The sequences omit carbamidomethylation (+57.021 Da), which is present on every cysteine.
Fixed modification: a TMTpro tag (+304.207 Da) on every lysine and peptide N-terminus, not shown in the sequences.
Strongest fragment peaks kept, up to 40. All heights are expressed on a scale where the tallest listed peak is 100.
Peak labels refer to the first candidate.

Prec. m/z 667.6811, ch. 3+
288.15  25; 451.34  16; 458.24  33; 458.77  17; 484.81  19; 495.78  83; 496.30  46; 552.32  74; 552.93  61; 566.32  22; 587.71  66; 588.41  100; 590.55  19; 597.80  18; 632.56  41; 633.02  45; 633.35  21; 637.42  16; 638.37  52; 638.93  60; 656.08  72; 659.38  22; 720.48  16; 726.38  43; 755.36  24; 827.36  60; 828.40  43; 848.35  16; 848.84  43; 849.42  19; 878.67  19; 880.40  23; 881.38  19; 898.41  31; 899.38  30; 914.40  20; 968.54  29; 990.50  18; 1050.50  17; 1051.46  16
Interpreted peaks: y2 (288.15); y4 (566.32); y5 (726.38); y6 (827.36); y7 (898.41); b7 (990.50); b7²⁺ (495.78); b8²⁺ (552.32); b9²⁺ (587.71); b10²⁺ (638.37); b14²⁺ (914.40); y7-H2O (880.40); y9-H2O (1050.50); b13-H2O²⁺ (848.35)
Proposed sequence: TPDTTLGLATCYDLR
Reliability: 90%
Modifications: only the fixed ones
Bond coverage: 7 of 14
From protein: N-formylglutamate deformylase (KY5_4140, A0A291QC61)
Residues: 139-153
Protein's organism: Streptomyces formicae
Measured neutral mass: 2000.021 Da
Order taken from the database: T1-G7, Y12-D13

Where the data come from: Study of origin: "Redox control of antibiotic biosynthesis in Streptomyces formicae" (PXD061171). The sample was prepared from Streptomyces formicae. Recorded for this sample: material: whole-cell biomass; medium: SFM agar; time: 5 days growth. The peptides result from digestion with trypsin. The peptide ions were fragmented by CID; the mass spectrometer was Orbitrap Eclipse. Fragment m/z values are accurate only to about 0.5.